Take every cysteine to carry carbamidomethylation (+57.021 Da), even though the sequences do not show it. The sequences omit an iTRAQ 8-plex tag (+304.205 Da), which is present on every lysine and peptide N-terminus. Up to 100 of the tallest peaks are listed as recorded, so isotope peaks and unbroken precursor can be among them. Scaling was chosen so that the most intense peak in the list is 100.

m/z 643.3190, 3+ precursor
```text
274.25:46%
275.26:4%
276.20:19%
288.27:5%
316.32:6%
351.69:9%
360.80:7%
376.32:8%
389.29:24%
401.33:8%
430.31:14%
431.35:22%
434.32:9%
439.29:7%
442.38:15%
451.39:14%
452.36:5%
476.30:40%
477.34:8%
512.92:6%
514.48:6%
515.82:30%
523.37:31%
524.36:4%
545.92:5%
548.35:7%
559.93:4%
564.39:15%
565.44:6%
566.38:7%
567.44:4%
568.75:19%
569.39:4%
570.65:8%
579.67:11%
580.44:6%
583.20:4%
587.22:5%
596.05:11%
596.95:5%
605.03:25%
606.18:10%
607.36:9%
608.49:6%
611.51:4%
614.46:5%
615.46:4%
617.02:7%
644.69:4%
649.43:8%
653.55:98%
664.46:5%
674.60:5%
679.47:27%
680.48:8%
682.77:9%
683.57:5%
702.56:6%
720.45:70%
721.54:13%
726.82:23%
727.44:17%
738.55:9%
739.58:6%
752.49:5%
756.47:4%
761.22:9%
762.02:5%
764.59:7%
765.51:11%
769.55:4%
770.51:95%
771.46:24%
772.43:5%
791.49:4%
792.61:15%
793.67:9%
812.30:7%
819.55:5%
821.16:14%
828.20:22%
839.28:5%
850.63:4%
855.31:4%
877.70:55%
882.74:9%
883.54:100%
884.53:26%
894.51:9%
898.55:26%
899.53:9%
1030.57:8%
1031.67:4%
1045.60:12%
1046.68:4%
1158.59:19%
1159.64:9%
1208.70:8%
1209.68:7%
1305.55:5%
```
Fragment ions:
* 274.25 = y2+ +VR
* 389.29 = y3+ +D
* 476.30 = y4+ +S
* 898.55 = y7+ +QFF
* 1045.60 = y8+ +F
* 523.37 = y8++
* 1208.70 = y9+ +Y
* 605.03 = y9++
* 434.32 = b1+ +E
* 548.35 = b2+ +N
* 649.43 = b3+ +T
* 720.45 = b4+ +A
* 883.54 = b5+ +Y
* 1030.57 = b6+ +F
* 515.82 = b6++
* 1158.59 = b7+ +Q
* 653.55 = b8++ +F
* 726.82 = b9++ +F
* 828.20 = b11++ +SD
* 877.70 = b12++ +V
* 770.51 = y6+ or b10++
* 477.34 = y4+ isotope
* 721.54 = b4+ isotope
* 884.53 = b5+ isotope
* 899.53 = y7+ isotope
* 1031.67 = b6+ isotope
* 1046.68 = y8+ isotope
* 1159.64 = b7+ isotope
* 1209.68 = y9+ isotope
ID: ENTAYFQFFSDVR
Match confidence: secure
Precursor error: -3.5 ppm
Bond coverage: 12 of 12
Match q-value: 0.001
Precursor neutral mass: 1926.935 Da
Order not shown by the fragments: none

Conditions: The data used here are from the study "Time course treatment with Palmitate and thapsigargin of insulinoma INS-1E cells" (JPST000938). The sample was obtained from Rattus rattus. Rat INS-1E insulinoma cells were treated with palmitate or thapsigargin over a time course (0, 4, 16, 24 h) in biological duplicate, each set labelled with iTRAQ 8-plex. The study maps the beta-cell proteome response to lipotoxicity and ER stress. The sample: material: INS-1E insulinoma cells; strain: INS-1E. The digesting enzyme was trypsin. MS2 spectra: CID, acquired on LTQ Orbitrap Velos. Fragments were measured at unit resolution, so match them within 0.5 m/z.